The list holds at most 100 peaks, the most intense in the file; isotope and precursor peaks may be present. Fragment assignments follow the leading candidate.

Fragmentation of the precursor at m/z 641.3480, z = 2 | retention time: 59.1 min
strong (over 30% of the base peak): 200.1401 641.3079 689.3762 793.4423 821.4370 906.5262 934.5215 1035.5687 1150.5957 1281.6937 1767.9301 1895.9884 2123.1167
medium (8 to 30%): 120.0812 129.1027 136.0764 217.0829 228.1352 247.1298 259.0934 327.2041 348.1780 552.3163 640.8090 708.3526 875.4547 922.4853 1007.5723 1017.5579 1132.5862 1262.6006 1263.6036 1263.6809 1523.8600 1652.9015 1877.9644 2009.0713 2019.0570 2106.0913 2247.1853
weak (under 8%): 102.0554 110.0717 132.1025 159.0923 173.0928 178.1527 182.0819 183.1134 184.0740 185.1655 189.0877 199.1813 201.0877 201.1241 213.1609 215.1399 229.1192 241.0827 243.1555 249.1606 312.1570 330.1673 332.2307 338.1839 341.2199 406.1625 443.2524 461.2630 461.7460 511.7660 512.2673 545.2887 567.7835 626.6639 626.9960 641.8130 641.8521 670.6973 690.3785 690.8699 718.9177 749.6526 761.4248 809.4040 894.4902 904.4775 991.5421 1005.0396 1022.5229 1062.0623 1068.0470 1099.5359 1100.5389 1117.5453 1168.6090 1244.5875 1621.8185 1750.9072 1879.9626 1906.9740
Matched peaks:
y1 +I: 132.10
y2 +D: 247.13
y3 +T: 348.18
y4 +L: 461.26
b4: 545.29
b5 +Y: 708.35
b6 +I: 821.44
b7 +L: 934.52
b8 +T: 1035.57
b9 +D: 1150.60
y2-H2O: 229.12
y3-H2O: 330.17
y4-H2O: 443.25
b8-H2O: 1017.56
b9-H2O: 1132.59
a6: 793.44
a7: 906.53
a8: 1007.57
precursor: 1281.69
immonium E: 102.06
immonium Y: 136.08
Possible identities:
1) KRMEYILTDI (confidence 99%)
Mods: none | Chemical formula: C57H96N14O17S | Calculated monoisotopic mass: 1280.6799 Da | Error: +1.2 ppm | Share of listed intensity explained: 37% | Bonds covered: 6 of 9 | Species: Homo sapiens

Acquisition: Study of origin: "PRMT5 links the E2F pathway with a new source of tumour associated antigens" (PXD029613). Species: Homo sapiens. Recorded for this sample: strain: HCT116; material: colon cancer cells. The samples were not digested with a protease. Tandem mass spectra were obtained on Orbitrap Fusion Lumos.